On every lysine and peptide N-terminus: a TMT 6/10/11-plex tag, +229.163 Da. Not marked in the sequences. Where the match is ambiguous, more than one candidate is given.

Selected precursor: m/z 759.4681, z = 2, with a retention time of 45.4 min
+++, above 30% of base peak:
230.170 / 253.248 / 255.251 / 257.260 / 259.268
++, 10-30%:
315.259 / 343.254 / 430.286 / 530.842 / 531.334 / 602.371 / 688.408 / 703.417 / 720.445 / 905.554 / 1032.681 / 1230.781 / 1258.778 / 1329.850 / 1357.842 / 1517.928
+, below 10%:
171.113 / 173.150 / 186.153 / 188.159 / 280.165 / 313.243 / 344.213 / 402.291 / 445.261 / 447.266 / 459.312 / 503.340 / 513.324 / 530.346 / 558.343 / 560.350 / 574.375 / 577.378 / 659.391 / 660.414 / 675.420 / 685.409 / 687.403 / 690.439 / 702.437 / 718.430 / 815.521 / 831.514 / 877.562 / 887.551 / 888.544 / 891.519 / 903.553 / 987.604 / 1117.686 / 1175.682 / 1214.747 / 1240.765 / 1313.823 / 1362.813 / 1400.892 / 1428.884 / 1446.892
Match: LSTATKPTVAA
Confidence: 0.99
Not ruled out: none close
Mods: only the fixed ones
Elemental formula: C62[13C]8H122N14[15N]2O20
Monoisotopic mass: 1516.9230 Da
Precursor mass error: -0.9 ppm
Intensity explained: 42%
Cleavages seen: 9 of 10
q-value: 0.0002
Taxon: Pisum sativum
Observed mass: 1516.922 Da
Order taken from the database: P7-T8
Fragment assignments: cleaved tag (230.17); a1 (315.26); b1 (343.25); a2 (402.29); b2 (430.29); a3 (503.34); b3-18 (513.32); internal-ATK (530.35); b6^2 (530.84); b3 (531.33); a4 (574.38); b4 (602.37); a5 (675.42); b5-18 (685.41); b5 (703.42); y6 (815.52); y8 (987.60); y10 (1175.68); a8 (1230.78); b8-18 (1240.77); b8 (1258.78); a9 (1329.85); b9 (1357.84); a10 (1400.89); b10 (1428.88); p (1517.93)

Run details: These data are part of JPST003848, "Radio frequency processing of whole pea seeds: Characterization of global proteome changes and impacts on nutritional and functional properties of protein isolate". Organism: Lathyrus oleraceus subsp. oleraceus. Proteins were subjected to digestion with trypsin. Source instrument: Q Exactive.